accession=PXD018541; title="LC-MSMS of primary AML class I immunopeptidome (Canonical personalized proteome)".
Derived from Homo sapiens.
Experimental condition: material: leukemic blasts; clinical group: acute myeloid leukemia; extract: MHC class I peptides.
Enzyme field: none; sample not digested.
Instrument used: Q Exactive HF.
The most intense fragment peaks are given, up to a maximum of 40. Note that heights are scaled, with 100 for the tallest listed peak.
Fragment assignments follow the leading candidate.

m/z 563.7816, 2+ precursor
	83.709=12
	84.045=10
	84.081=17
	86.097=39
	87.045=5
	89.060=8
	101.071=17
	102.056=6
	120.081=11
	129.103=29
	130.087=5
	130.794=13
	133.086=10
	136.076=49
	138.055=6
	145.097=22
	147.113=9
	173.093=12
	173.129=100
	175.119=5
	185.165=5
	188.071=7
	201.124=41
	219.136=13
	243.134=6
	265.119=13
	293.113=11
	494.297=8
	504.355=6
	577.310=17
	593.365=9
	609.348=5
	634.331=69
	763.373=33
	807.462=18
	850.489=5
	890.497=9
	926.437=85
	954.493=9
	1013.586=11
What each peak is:
84.045  Imm-E-H2O
102.056  Imm-E
120.081  Imm-F
136.076  Imm-Y
173.129  a2
175.119  y1
201.124  b2
265.119  YE-CO internal
293.113  YE internal
577.310  y5
634.331  y6
763.373  y7
926.437  y8
Match: TVYEGPFASR, probability 99%
Modified residues: none
Formula: C51H75N13O16
Backbone bonds with an ion: 5 of 9
Protein's organism: Homo sapiens
Stretches of unproven order: T1-V2, P6-S9